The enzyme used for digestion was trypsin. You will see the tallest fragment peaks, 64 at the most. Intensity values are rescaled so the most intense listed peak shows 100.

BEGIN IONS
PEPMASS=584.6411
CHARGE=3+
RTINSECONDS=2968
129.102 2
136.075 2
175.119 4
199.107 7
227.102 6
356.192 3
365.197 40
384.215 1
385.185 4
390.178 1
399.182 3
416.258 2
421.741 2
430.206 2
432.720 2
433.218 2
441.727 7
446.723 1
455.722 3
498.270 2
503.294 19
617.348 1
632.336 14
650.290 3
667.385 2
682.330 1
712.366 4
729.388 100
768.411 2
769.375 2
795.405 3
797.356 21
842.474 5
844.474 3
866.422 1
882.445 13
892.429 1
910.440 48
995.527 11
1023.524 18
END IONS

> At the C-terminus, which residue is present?
Residue: arginine (R).

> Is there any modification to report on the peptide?
No, there is none to report.

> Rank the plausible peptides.
DTGRYGFLLPESQIR
Assignment confidence: near certain, 99%

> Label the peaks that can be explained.
136.075 is imm. Y | 175.119 is y1 | 199.107 is PE-CO internal | 227.102 is PE internal | 356.192 is y6-H2O++ | 365.197 is y6++ | 390.178 is b7-H2O++ | 399.182 is b7++ | 416.258 is y3 | 421.741 is y7++ | 430.206 is b4 | 446.723 is b8-H2O++ | 455.722 is b8++ | 503.294 is y4 | 632.336 is y5 | 650.290 is b6 | 712.366 is y6-NH3 | 729.388 is y6 | 797.356 is b7 | 842.474 is y7 | 882.445 is a8 | 892.429 is b8-H2O | 910.440 is b8 | 995.527 is a9 | 1023.524 is b9

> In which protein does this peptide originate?
Carboxypeptidase B (CPB1, P15086, Homo sapiens), residues 381 to 395.

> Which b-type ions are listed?
b4, b6, b7, b8 and b9.

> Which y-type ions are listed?
y1, y3, y4, y5, y6 and y7.